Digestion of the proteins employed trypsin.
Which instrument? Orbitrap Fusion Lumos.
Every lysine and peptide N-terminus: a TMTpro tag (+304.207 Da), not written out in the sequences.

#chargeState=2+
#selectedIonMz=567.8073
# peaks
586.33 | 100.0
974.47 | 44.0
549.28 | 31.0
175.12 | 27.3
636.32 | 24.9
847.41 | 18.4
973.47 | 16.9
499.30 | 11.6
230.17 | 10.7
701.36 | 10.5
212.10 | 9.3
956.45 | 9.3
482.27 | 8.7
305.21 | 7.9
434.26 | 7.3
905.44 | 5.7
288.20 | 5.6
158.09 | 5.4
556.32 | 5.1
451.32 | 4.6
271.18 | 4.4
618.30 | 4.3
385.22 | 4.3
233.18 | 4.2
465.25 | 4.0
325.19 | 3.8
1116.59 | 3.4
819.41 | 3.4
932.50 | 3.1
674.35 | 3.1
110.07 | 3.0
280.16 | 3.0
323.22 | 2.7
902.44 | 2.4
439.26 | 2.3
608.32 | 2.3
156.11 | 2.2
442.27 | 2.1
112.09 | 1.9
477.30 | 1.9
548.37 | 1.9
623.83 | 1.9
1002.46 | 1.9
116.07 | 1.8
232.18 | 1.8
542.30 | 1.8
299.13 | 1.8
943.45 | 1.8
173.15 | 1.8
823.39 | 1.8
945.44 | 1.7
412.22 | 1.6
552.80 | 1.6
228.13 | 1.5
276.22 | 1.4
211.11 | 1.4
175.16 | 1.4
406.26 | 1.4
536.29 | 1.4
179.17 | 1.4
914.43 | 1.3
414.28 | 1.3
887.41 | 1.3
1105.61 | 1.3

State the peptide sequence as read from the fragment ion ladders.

The precursor ion at m/z 567.8073 carries charge 2+, so its neutral mass is 1133.600 Da.

y ladder, starting at 19.018 for water plus a proton, read from the C-terminus:
y1 175.12: +156.10 = R
y2 288.20: +113.08 = L/I
y4 499.30: +211.10 = maybe N + P; order not shown
y5 586.33: +87.03 = S
y6 701.36: +115.03 = D
The gap from the last y ion to the whole peptide (MH+) is 433.25, which corresponds to E with the terminal +304.21

b ladder (N-terminus first), start = proton (1.007):
b1 434.26: +433.25 = E with the terminal +304.21
b2 549.28: +115.02 = D
b3 636.32: +87.04 = S
b5 847.41: +211.09 = maybe N + P; order not shown
What is left from the last b ion to MH+ less water: 269.19 = maybe L/I + R; order not shown

Result: EDS(211.09 Da)LR, incomplete where a mass is shown. Each L may be isoleucine.

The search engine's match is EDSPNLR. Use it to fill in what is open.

PN accounts for the 211.09 gap (calc. 211.096).
Total: 1133.600 Da calculated, 1133.600 Da from the precursor.

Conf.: 98%
Fragment assignments:
- imm(R-NH3), 112.09
- y1-NH3, 158.09
- y1, 175.12
- PN internal, 212.10
- NL internal, 228.13
- y2-NH3, 271.18
- y2, 288.20
- SPN internal, 299.13
- whole tag, 305.21
- PNL internal, 325.19
- y3-NH3, 385.22
- a1, 406.26
- SPNL internal, 412.22
- b1, 434.26
- y4-NH3, 482.27
- y4, 499.30
- b2, 549.28
- y5, 586.33
- a3, 608.32
- b3-H2O, 618.30
- b3, 636.32
- y6, 701.36
- a5, 819.41
- b5, 847.41